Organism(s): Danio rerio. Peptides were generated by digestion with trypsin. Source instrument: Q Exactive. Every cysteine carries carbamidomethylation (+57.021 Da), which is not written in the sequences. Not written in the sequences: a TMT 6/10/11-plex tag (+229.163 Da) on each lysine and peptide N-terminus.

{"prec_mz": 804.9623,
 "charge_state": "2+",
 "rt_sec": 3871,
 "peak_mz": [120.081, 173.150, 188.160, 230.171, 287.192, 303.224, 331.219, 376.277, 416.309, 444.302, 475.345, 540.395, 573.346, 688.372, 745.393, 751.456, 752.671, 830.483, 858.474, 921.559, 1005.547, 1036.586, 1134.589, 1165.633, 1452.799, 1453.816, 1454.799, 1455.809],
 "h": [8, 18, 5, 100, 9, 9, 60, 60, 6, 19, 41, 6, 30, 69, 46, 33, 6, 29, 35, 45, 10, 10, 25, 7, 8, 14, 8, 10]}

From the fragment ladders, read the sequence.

Precursor at m/z 804.9623 and 2+, hence neutral mass 1607.910 Da.

For the y series, read from the C-terminus and start from water plus a proton (19.018):
y1 376.277: +357.259 = K(+229.16)
y2 475.345: +99.068 = V
y4 751.456: +276.111 = a gap, perhaps E + F
y6 921.559: +170.103 = a gap, perhaps A + V, or G + L/I
y7 1036.586: +115.027 = D
y8 1165.633: +129.047 = E
Last y ion to MH+: 443.28 = a gap, perhaps L/I + T, after taking off the terminal +229.16

b ladder (N-terminus first), start = proton (1.007):
b1 331.219: +330.212 = T with the terminal +229.16
b2 444.302: +113.083 = L/I
b3 573.346: +129.044 = E
b4 688.372: +115.026 = D
b5 745.393: +57.021 = G
b6 858.474: +113.081 = L/I
b7 1005.547: +147.073 = F
b8 1134.589: +129.042 = E
Remaining mass between the last b ion and MH+ - H2O: 456.32 = a gap, perhaps K(+229.16) + V

Result: TIEDGIFEVK, 1607.918 Da (calculated). Note that the steps do not separate L from I.

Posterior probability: 99%
Identified fragments: 120.081 (F immonium), 230.171 (intact tag), 303.224 (a1), 331.219 (b1), 376.277 (y1), 416.309 (a2), 444.302 (b2), 475.345 (y2), 573.346 (b3), 688.372 (b4), 745.393 (b5), 751.456 (y4), 830.483 (a6), 858.474 (b6), 921.559 (y6), 1005.547 (b7), 1036.586 (y7), 1134.589 (b8), 1165.633 (y8)